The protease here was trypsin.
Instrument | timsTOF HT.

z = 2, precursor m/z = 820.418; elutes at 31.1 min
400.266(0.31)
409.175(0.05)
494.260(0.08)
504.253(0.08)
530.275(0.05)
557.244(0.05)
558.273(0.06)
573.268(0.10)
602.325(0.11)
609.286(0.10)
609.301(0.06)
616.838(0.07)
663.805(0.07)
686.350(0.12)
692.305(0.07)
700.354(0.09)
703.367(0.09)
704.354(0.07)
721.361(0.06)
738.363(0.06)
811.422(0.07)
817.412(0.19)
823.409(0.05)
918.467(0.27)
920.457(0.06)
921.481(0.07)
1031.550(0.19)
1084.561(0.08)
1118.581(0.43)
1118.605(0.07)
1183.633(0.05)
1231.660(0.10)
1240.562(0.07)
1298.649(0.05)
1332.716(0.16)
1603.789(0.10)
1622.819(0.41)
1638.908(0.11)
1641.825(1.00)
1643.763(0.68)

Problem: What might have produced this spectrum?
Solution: SGYTLSLTNTSDPRK (confidence 0.99)

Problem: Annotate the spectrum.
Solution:
y10+ 1118.58
y3+ 400.27
y8+ 918.47
y9+ 1031.55
y7+ 817.41
y12+ 1332.72
y6-NH3+ 686.35
y5+ 602.33
y11+ 1231.66
b6+ 609.29
y6+ 703.37
b5-H2O+ 504.25
b12+ 1240.56
b7-H2O+ 704.35
p-H2O++ 811.42
b14-H2O++ 738.36
b4+ 409.18
b8+ 823.41

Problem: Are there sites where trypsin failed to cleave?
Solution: Uncut after R14; total 1.